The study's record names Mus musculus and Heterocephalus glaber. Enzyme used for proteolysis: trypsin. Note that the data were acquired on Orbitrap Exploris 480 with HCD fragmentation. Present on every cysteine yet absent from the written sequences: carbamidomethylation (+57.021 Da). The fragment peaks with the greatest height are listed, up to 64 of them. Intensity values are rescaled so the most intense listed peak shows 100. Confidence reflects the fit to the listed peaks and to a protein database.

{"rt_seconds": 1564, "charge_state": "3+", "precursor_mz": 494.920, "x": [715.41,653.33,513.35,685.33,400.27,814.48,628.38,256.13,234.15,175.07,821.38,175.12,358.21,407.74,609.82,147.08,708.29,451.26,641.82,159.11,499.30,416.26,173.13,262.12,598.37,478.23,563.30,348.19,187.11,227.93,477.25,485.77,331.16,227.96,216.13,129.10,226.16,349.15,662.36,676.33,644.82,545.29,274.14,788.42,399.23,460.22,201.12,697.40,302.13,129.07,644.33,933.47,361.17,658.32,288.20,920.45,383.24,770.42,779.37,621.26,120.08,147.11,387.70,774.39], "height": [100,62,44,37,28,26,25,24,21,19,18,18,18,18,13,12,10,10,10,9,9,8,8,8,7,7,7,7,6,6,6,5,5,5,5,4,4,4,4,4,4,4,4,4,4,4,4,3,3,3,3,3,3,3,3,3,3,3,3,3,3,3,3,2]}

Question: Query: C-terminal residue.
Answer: Arginine (R).

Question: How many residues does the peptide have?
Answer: Residue count: 12.

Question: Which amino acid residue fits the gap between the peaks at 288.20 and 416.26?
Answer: gap=128.06; residue=glutamine (Q); residue mass=128.06

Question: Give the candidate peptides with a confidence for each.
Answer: LSERYGDVM(+15.99)QIR
How sure: 0.99
Runners-up: none in contention

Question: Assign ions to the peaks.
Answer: 173.13 a(2) | 175.12 y(1) | 201.12 b(2) | 288.20 y(2) | 399.23 y(3)-NH3 | 416.26 y(3) | 499.30 y(4)-CH4SO | 545.29 y(4)-H2O | 563.30 y(4) | 598.37 y(5)-CH4SO | 609.82 y(10)-CH4SO^2 | 641.82 y(10)^2 | 653.33 y(11)-CH4SO^2 | 662.36 y(5) | 676.33 y(11)-H2O^2 | 685.33 y(11)^2 | 770.42 y(7)-CH4SO | 821.38 b(7) | 920.45 b(8)

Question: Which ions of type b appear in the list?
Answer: b2, b7 and b8.

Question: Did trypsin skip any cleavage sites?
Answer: After R4; 1 in total.

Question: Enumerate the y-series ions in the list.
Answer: y1, y2, y3, y4, y5, y10 and y11.

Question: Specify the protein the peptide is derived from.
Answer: Cytochrome P450 1A (GW7_12191, G5BEE9, Heterocephalus glaber), residues 57 to 68 (shared; other genes: 1).